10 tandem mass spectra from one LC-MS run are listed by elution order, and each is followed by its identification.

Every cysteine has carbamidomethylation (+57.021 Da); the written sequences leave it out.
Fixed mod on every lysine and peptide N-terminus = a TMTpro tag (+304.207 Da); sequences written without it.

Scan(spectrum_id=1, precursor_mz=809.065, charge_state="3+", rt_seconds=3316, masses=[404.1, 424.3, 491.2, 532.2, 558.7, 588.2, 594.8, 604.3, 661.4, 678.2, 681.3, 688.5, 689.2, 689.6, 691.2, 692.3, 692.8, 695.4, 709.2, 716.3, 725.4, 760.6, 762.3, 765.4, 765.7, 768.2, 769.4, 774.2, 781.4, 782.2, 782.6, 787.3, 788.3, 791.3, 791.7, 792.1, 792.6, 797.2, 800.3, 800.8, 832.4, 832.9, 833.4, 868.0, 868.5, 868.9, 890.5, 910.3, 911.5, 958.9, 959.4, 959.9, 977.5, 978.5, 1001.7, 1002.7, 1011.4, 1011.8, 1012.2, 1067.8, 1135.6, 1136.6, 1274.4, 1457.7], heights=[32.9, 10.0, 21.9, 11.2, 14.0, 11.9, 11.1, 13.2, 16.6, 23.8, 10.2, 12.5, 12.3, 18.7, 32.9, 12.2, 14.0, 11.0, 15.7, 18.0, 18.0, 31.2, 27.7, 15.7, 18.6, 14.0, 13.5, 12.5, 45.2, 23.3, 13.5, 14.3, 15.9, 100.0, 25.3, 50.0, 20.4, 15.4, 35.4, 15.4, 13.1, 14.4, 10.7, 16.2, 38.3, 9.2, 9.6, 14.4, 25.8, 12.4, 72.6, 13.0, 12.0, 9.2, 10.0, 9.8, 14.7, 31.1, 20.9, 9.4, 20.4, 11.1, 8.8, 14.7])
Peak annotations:
404.1  y_4
491.2  b_2 or y_5
604.3  y_6
661.4  b_4
689.6  b_12^2
691.2  y_7
692.3  y_7 13C
762.3  y_8
768.2  b_14^2
832.9  b_16^2
868.0  b_17^2
911.5  b_18^2
958.9  b_19-H2O^2 or y_22-H2O^2
977.5  y_11 or a_8
1011.4  y_23^2 or b_20^2
Best match: VSVAADGTEADGASGAASLSGDGR (prob. 90%)

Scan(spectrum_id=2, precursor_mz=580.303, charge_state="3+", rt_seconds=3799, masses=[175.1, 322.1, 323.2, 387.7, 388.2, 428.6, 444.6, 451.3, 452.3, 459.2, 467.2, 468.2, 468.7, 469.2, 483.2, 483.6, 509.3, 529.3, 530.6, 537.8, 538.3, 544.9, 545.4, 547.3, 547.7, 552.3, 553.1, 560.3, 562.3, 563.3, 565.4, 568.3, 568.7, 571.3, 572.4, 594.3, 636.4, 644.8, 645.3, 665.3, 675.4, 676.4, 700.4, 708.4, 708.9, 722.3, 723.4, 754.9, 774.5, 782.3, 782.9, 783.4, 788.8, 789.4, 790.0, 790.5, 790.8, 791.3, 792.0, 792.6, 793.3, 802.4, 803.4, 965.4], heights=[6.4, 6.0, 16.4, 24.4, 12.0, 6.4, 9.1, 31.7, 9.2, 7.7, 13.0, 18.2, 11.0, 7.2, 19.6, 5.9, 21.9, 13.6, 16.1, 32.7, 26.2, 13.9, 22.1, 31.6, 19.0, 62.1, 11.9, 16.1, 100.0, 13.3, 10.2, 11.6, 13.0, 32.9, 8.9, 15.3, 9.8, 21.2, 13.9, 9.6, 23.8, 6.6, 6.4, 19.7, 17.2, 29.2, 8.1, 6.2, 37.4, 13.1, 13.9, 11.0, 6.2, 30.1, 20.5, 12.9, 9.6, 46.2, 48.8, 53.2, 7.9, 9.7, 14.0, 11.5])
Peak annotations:
175.1  y_1
322.1  y_2
451.3  y_3
452.3  y_3 13C
483.2  y_8^2
509.3  b_7^2
537.8  b_8^2
552.3  y_4
553.1  y_4 13C
562.3  b_3
563.3  b_3 13C
594.3  b_9^2
644.8  b_10^2
665.3  y_5
675.4  b_4
676.4  b_4 13C
700.4  b_11-H2O^2
722.3  y_6
723.4  y_6 13C
774.5  b_5
782.9  b_12^2
965.4  y_8
Best match: AADLVNEGLTEM[Oxidation]R (prob. 99%)

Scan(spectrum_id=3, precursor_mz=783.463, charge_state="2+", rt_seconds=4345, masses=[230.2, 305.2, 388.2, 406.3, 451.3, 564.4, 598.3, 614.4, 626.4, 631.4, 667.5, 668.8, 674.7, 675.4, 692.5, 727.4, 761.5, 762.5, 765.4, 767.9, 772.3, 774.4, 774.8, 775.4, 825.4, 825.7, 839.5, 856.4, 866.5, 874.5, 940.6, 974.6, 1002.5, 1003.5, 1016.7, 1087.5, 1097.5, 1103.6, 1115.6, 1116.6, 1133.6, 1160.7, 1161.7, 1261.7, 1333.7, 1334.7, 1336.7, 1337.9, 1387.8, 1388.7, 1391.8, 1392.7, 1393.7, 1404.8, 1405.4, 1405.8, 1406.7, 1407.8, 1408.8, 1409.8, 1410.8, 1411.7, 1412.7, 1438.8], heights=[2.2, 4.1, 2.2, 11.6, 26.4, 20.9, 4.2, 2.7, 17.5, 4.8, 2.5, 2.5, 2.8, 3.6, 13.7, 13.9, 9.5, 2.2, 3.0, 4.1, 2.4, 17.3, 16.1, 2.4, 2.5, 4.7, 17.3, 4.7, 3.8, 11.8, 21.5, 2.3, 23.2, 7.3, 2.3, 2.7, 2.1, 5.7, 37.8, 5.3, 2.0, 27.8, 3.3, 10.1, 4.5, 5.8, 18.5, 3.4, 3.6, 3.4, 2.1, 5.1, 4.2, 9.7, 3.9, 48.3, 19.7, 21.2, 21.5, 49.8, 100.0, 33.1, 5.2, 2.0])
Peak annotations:
406.3  b_1
451.3  y_1
564.4  y_2
598.3  a_3
626.4  b_3
675.4  y_3-NH3
692.5  y_3
727.4  b_4
774.4  p-H2O^2
839.5  y_4
856.4  b_5-H2O
874.5  b_5
940.6  y_5
974.6  a_6
1002.5  b_6
1003.5  b_6 13C
1087.5  a_7
1097.5  b_7-H2O
1103.6  y_6
1115.6  b_7
1116.6  b_7 13C
1160.7  y_7
1161.7  y_7 13C
Best match: TGYTFQLK (prob. 99%)

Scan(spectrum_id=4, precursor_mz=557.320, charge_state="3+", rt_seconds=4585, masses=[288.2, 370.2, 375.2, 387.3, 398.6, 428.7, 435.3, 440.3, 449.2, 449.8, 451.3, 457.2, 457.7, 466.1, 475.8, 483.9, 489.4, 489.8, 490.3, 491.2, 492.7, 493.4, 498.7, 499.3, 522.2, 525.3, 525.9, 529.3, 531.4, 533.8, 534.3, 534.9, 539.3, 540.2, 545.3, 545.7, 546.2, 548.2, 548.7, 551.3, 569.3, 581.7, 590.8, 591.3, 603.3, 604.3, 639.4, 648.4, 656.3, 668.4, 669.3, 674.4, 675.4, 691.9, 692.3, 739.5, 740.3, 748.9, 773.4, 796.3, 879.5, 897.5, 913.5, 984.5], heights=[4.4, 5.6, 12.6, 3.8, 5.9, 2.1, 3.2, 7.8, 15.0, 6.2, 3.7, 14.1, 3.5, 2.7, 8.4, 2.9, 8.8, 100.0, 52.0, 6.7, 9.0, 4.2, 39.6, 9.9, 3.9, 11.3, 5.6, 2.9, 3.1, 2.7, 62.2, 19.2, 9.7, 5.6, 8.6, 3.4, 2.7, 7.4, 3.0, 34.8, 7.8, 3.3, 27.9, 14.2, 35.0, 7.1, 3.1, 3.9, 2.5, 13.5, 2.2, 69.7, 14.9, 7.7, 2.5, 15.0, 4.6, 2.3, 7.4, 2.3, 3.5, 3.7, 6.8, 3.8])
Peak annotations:
288.2  y_2
375.2  y_3
387.3  y_7^2
449.2  b_6^2
489.8  b_7-H2O^2
490.3  y_4
491.2  y_4 13C
492.7  y_10-H2O^2
498.7  b_7^2
525.3  b_8-H2O^2
534.3  b_8^2
569.3  b_2
590.8  b_9^2
603.3  y_5
604.3  y_5 13C
648.4  b_10^2
668.4  b_3
669.3  b_3 13C
674.4  y_6
675.4  y_6 13C
691.9  b_11^2
739.5  b_4
740.3  b_4 13C
773.4  y_7
879.5  b_6-H2O
897.5  b_6
Best match: TYVAGTVALDSLR (prob. 99%)

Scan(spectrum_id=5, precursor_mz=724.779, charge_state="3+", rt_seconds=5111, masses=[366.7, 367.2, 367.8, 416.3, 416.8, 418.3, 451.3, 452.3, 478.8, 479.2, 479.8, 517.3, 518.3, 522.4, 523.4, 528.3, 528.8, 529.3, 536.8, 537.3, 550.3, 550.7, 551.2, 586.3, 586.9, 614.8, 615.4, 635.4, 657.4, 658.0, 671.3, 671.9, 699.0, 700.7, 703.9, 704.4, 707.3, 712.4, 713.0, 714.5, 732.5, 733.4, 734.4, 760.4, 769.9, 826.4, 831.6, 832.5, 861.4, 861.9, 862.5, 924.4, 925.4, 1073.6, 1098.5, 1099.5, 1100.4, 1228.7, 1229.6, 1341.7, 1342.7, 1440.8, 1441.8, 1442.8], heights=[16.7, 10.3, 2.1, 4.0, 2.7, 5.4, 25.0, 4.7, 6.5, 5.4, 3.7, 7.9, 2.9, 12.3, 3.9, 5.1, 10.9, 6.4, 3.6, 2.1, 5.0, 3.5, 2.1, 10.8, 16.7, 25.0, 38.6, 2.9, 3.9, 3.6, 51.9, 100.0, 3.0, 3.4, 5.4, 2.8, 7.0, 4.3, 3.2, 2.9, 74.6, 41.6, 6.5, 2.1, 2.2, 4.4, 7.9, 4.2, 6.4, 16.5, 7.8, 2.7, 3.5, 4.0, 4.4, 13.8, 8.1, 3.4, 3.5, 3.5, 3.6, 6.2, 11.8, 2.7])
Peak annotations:
366.7  y_4^2
416.3  y_5^2
418.3  b_1
451.3  y_1
452.3  y_1 13C
517.3  b_2
518.3  b_2 13C
522.4  y_2
523.4  y_2 13C
536.8  b_8^2
586.3  b_9^2
614.8  b_10^2 or y_9^2
635.4  y_3
671.3  b_11^2 or b_4
714.5  y_4-H2O
732.5  y_4
733.4  y_4 13C
831.6  y_5
832.5  y_5 13C
861.9  b_15^2
1228.7  b_10
1341.7  b_11
1342.7  b_11 13C
1440.8  b_12
Best match: LVGPSGEQVGIVPLAK (prob. 99%)

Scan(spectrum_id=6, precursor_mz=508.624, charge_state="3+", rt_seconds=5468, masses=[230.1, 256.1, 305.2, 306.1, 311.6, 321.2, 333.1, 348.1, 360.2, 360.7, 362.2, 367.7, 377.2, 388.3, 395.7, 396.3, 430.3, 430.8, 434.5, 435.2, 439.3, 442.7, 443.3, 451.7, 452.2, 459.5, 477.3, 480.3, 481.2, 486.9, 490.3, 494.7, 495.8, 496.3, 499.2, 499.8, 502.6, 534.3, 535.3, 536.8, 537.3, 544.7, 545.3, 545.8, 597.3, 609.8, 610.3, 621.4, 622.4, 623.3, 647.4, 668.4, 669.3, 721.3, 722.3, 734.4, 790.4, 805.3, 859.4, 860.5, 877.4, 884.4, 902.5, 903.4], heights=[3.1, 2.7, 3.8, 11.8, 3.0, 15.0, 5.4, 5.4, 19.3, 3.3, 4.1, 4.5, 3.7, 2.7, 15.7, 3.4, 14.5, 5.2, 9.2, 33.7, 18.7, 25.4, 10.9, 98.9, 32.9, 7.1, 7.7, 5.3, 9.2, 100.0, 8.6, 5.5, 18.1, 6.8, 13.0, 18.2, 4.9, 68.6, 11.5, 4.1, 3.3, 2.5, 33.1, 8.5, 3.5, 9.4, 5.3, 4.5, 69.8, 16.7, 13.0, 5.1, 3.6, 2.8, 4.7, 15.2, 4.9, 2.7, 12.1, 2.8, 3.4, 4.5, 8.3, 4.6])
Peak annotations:
306.1  y_2
360.2  b_4^2
362.2  b_1
367.7  y_6^2
395.7  b_5^2
430.3  b_6-H2O^2
435.2  y_3
439.3  b_6^2
442.7  y_8-H2O^2
451.7  y_8^2
481.2  a_2
486.9  b_7-H2O^2
495.8  b_7^2
499.2  y_9-H2O^2
534.3  y_4
535.3  y_4 13C
545.3  b_8^2
609.8  b_9^2
622.4  b_3
623.3  b_3 13C
647.4  y_5
734.4  y_6
790.4  b_5
805.3  y_7
877.4  b_6
884.4  y_8-H2O
902.5  y_8
903.4  y_8 13C
Best match: GFLPASLVEMR (prob. 99%)

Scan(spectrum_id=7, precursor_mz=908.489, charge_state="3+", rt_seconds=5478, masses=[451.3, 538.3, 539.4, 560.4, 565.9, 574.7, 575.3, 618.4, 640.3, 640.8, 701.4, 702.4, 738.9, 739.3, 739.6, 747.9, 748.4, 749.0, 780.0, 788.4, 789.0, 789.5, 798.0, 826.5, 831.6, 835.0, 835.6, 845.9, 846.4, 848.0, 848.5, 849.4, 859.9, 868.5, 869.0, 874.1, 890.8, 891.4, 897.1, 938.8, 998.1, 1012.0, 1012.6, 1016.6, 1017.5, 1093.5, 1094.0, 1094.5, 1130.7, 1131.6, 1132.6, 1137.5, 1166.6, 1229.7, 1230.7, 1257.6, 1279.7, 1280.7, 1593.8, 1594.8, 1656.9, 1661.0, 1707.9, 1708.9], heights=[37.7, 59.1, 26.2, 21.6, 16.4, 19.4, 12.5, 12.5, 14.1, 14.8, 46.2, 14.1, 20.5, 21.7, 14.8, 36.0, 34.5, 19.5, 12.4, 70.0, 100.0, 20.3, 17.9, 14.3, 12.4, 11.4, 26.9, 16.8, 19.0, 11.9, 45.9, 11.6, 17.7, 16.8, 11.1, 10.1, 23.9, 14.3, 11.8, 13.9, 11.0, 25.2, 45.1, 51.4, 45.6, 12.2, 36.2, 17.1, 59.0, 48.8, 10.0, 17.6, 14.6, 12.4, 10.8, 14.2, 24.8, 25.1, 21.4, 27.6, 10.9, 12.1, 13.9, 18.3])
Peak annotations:
451.3  y_1
538.3  y_2
539.4  y_2 13C
565.9  y_7^2
618.4  b_3
640.8  b_9^2
701.4  y_3
702.4  y_3 13C
738.9  b_11-H2O^2
747.9  b_11^2
788.4  b_12-H2O^2
848.5  y_4
849.4  y_4 13C
938.8  b_15^2
1012.0  b_16^2
1016.6  y_6
1094.0  b_17^2
1130.7  y_7
1131.6  y_7 13C
1166.6  b_8
1229.7  y_8
1230.7  y_8 13C
1279.7  b_9
1280.7  b_9 13C
1593.8  b_12
1707.9  b_13
1708.9  b_13 13C
Best match: AIEQDFSAINTVNPAFYSK (prob. 99%)

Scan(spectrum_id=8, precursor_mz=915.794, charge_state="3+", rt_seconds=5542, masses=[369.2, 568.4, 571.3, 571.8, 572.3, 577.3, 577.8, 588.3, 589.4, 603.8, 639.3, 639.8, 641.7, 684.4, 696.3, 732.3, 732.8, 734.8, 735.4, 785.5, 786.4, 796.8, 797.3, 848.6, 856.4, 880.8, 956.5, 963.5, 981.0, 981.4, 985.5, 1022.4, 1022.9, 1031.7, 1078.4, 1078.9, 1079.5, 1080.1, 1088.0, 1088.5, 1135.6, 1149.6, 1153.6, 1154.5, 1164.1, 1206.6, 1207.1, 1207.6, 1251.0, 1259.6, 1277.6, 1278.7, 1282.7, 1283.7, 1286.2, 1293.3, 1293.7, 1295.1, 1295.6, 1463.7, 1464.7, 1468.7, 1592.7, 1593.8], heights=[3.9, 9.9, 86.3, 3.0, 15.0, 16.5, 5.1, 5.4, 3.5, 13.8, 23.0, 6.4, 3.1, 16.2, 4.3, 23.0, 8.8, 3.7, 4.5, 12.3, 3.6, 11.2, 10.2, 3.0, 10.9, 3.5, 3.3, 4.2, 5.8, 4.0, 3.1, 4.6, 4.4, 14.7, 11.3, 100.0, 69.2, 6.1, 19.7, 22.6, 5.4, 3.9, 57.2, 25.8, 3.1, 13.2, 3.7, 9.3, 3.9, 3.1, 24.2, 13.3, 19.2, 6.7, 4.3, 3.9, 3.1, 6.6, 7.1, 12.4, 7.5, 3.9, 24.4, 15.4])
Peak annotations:
568.4  y_11-H2O^2 or b_8^2
571.3  y_5
577.3  y_11^2
603.8  b_9^2
639.3  b_10^2
641.7  y_12^2
684.4  y_6
696.3  b_3
732.3  b_11^2
734.8  y_13^2
785.5  y_7
786.4  y_7 13C
796.8  b_12^2
856.4  y_8
963.5  b_6
981.0  b_16^2
985.5  y_9
1022.4  b_17-H2O^2
1031.7  b_17^2
1078.4  b_7
1078.9  b_18-H2O^2
1088.5  b_18^2
1153.6  y_11
1154.5  y_11 13C
1206.6  b_9
1259.6  b_10-H2O
1277.6  b_10
1278.7  b_10 13C
1282.7  y_12
1283.7  y_12 13C
1286.2  b_22^2
1463.7  b_11
1464.7  b_11 13C
1468.7  y_13
1592.7  b_12
1593.8  b_12 13C
Best match: DFEGPLDGAAWEPAEATLPEVAR (prob. 99%)

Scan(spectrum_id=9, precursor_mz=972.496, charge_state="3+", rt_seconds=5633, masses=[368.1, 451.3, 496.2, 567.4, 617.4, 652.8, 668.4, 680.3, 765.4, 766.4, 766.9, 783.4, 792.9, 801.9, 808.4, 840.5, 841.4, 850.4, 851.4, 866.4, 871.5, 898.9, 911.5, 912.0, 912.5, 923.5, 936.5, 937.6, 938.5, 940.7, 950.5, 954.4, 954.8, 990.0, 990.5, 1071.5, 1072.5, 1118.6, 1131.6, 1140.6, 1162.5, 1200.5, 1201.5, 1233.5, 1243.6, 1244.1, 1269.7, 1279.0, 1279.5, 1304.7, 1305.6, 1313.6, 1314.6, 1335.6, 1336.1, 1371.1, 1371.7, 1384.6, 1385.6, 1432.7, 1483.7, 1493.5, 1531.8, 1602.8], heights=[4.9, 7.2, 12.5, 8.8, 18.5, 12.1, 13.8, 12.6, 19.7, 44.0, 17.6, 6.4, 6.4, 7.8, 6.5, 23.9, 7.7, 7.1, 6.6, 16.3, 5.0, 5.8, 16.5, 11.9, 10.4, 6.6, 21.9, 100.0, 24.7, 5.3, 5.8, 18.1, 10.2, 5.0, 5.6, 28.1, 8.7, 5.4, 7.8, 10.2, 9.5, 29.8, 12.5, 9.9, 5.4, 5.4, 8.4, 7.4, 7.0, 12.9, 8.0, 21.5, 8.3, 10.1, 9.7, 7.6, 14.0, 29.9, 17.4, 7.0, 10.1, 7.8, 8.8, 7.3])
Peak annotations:
567.4  y_5
617.4  b_8^2
668.4  y_6
680.3  b_3
765.4  y_7-H2O
766.4  y_7-NH3 or b_11^2
783.4  y_7
792.9  b_12-H2O^2
801.9  b_12^2
840.5  y_8
841.4  y_8 13C
866.4  b_4
911.5  y_9
923.5  b_14^2
937.6  b_5
938.5  b_5 13C
990.0  y_19^2
1071.5  y_10
1072.5  y_10 13C
1118.6  y_21^2
1162.5  b_7
1200.5  y_11
1201.5  y_11 13C
1233.5  b_8
1243.6  b_20^2
1279.0  b_21^2
1304.7  b_9
1305.6  b_9 13C
1313.6  y_12
1314.6  y_12 13C
1335.6  b_22^2
1371.7  b_23^2
1384.6  y_13
1385.6  y_13 13C
1432.7  b_10
1483.7  y_14
1531.8  b_11
1602.8  b_12
Best match: FEVWAPQAAQVALECAGDTHALAR (prob. 99%)

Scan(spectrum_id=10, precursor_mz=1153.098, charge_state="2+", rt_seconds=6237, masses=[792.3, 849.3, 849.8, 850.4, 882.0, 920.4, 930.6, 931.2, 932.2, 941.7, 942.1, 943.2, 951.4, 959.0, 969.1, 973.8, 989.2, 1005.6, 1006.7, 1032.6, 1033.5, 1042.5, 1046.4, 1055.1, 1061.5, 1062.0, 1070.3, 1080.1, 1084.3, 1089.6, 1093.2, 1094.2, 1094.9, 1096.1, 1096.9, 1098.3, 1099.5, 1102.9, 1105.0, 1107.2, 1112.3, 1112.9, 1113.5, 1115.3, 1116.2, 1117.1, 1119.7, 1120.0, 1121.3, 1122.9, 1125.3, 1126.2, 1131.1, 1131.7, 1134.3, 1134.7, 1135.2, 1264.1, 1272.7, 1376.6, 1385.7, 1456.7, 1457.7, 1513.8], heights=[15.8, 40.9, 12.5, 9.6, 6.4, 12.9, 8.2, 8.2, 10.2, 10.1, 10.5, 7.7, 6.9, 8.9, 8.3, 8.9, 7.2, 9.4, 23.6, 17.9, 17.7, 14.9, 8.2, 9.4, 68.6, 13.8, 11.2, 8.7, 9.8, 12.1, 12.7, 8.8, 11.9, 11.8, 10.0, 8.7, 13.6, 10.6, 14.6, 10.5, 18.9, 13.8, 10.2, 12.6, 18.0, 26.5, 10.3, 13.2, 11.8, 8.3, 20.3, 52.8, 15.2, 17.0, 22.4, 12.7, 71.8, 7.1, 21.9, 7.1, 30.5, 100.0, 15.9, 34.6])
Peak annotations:
792.3  y_7
849.3  y_8
920.4  y_9
1033.5  y_10
1042.5  b_7
1272.7  b_9
1376.6  y_13
1385.7  b_10
1456.7  b_11
1457.7  b_11 13C
1513.8  b_12
Best match: NNGPELLTELAGPEEGTLF (prob. 90%)

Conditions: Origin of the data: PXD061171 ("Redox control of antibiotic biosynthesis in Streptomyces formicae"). The biological source of the sample is Streptomyces formicae. Protease for the digest: trypsin. Data were collected with CID fragmentation on Orbitrap Eclipse. The fragment scans are low resolution (about ±0.5 m/z).